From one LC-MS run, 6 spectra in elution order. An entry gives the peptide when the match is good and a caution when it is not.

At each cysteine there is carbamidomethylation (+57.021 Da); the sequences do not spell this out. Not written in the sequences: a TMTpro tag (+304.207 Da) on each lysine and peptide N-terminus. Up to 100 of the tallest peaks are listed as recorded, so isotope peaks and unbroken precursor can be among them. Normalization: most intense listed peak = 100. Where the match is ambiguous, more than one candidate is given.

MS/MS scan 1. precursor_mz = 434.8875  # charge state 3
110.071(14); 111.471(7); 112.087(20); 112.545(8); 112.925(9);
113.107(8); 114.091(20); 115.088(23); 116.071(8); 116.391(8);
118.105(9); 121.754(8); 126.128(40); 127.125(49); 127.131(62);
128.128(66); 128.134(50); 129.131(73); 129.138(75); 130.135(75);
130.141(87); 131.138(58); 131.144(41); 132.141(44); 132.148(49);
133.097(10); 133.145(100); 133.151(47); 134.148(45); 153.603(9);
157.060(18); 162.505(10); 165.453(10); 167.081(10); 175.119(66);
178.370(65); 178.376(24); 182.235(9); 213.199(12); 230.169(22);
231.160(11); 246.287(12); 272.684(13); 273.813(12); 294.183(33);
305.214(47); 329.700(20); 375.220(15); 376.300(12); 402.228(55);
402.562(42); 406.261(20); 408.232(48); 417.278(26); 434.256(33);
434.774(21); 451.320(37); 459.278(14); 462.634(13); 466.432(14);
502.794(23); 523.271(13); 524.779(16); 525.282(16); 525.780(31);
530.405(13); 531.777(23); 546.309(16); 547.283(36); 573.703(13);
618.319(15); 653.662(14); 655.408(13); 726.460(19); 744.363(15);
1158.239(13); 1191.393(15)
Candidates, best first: none found

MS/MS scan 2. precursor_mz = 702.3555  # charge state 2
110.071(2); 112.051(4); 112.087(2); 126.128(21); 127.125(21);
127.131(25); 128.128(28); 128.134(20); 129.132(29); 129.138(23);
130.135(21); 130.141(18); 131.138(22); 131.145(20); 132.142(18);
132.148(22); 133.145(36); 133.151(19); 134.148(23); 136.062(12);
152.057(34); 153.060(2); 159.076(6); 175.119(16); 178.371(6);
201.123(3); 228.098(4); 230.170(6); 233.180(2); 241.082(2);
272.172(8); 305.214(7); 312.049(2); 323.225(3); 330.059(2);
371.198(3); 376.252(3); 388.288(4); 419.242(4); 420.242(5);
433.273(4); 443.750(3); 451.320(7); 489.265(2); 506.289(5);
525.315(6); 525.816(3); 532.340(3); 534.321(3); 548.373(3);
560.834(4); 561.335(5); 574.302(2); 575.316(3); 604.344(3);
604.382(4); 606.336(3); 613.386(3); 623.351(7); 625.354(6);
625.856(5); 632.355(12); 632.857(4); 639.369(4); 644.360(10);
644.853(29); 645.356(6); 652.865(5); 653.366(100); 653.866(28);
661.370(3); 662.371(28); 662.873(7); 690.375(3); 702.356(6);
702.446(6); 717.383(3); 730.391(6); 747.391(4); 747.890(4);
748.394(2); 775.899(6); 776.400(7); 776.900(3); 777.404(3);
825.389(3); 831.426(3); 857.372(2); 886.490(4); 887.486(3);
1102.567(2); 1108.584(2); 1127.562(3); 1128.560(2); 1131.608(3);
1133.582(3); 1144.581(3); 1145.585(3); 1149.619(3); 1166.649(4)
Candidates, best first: {"DRS[Phospho]LEIMR": "85%"}
Marked peaks: 653.37 [p-H3PO4++], 133.15 [tag reporter], 129.13 [tag reporter], 653.87 [p-H3PO4++ isotope], 128.13 [tag reporter], 127.13 [tag reporter], 129.14 [tag reporter], 134.15 [tag reporter], 132.15 [tag reporter], 131.14 [tag reporter], 130.14 [tag reporter], 126.13 [tag reporter], 127.13 [tag reporter], 128.13 [tag reporter], 131.15 [tag reporter], 133.15 [tag reporter], 132.14 [tag reporter], 130.14 [tag reporter], 175.12 [y1], 305.21 [cleaved tag], 702.36 [p++], 730.39 [y6-H3PO4], 420.24 [b1], 419.24 [y3], 886.49 [y7-H3PO4], 443.75 [y7-H3PO4++], 661.37 [y5], 1131.61 [b7-H3PO4], 887.49 [y7-H3PO4 isotope], 112.09 [immonium R-NH3]

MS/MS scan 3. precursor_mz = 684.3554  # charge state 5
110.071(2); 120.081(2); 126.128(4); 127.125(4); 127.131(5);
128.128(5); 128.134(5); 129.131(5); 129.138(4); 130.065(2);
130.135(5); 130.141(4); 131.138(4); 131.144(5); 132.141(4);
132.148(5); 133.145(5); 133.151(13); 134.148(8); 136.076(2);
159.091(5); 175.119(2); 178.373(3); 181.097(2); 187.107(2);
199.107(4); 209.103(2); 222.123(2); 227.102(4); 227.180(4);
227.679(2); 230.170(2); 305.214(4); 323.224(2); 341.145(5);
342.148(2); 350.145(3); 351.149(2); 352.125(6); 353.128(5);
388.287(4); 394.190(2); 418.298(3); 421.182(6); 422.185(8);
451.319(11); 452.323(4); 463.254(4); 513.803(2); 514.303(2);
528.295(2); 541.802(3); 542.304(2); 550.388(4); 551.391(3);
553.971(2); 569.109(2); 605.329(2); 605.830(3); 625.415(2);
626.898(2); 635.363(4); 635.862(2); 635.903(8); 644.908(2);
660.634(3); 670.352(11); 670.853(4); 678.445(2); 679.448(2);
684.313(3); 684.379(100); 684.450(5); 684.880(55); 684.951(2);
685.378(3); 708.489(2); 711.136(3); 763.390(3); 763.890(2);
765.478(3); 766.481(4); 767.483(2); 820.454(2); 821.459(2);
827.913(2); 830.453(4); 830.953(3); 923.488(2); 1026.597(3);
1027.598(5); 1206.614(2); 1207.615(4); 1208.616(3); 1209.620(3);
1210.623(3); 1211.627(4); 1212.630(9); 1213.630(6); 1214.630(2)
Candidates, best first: unidentified

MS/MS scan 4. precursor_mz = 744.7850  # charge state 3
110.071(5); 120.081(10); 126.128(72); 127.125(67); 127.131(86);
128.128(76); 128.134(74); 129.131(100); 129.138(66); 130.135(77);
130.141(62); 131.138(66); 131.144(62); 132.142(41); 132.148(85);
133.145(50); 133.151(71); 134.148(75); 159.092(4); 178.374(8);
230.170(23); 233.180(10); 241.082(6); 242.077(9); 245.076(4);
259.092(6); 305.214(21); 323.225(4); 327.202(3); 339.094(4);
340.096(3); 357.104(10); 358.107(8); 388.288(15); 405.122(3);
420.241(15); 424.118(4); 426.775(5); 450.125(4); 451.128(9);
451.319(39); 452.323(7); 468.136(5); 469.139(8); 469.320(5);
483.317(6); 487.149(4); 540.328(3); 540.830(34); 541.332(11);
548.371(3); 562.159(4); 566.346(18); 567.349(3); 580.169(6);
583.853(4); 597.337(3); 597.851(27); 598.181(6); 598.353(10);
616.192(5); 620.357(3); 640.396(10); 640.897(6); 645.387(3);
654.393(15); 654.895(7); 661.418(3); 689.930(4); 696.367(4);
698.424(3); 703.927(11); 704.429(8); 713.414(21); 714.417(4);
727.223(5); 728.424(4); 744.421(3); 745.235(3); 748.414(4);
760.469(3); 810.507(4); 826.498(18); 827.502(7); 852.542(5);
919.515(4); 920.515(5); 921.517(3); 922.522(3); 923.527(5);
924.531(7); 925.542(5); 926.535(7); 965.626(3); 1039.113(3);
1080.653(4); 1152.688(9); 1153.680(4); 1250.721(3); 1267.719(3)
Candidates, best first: {"DKLNNLVLFDK at M+1": "90%"}
Marked peaks: 129.13 [tag reporter], 127.13 [tag reporter], 132.15 [tag reporter], 130.14 [tag reporter], 128.13 [tag reporter], 134.15 [tag reporter], 128.13 [tag reporter], 126.13 [tag reporter], 133.15 [tag reporter], 127.13 [tag reporter], 129.14 [tag reporter], 131.14 [tag reporter], 131.14 [tag reporter], 130.14 [tag reporter], 133.15 [tag reporter], 132.14 [tag reporter], 451.32 [y1], 305.21 [cleaved tag], 713.41 [y3], 826.50 [y4], 566.35 [y2], 420.24 [b1], 120.08 [immonium F], 1152.69 [y7], 827.50 [y4 isotope], 452.32 [y1 isotope], 483.32 [b3++], 852.54 [b2], 426.78 [b2++], 714.42 [y3 isotope], 645.39 [b6-NH3++], 567.35 [y2 isotope], 327.20 [internal NLV], 965.63 [b3]

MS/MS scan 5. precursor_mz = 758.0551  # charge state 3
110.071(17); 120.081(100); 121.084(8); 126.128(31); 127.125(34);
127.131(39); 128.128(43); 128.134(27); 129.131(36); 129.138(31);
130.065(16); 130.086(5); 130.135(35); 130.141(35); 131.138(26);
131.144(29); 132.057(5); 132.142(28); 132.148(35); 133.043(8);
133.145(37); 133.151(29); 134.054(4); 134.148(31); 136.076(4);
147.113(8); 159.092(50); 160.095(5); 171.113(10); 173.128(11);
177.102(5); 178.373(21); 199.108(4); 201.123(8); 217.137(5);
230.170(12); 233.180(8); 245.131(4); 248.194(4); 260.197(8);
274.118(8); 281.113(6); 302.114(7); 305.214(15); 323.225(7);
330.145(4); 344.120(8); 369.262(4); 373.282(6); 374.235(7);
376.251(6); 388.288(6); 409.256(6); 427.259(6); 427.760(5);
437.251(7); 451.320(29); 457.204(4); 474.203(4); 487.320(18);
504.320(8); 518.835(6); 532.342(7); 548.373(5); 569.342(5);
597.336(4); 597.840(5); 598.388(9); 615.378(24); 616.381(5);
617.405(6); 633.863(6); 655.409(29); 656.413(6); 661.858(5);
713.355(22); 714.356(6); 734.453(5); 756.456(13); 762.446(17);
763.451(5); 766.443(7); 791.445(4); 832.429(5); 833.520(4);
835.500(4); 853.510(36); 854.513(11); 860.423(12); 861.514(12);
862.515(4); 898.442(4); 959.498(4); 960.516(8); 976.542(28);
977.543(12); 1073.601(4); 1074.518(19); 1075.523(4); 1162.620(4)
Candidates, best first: unassigned

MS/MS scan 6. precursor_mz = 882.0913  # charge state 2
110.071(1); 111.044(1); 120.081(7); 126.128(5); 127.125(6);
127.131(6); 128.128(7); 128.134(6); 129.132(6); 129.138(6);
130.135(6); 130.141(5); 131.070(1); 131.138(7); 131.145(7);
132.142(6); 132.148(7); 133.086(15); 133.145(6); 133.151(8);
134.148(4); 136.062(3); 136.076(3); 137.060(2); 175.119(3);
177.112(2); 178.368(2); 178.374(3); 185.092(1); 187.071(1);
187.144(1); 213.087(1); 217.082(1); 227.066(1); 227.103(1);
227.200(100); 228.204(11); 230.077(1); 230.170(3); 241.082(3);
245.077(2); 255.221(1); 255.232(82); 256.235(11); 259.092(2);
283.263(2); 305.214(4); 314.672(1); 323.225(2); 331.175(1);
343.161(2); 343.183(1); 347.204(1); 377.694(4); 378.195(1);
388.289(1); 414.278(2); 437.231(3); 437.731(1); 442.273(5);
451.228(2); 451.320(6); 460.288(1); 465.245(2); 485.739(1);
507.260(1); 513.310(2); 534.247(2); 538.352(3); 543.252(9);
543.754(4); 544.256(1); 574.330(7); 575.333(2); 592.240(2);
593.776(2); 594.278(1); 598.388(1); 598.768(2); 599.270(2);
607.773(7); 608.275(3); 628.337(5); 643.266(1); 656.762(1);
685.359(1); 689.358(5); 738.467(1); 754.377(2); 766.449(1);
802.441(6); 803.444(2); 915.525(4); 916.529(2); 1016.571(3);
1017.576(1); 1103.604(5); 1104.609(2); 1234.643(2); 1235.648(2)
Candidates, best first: no confident match

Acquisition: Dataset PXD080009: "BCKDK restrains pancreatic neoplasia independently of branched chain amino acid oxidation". Sample from Mus musculus. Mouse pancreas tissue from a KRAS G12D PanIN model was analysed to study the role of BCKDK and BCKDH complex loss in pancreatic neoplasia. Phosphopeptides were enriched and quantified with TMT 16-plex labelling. Sample conditions: material: pancreas tissue; extract: phosphopeptide enrichment (Fe-NTA). Enzyme: trypsin. Instrument: Orbitrap Fusion Lumos, HCD.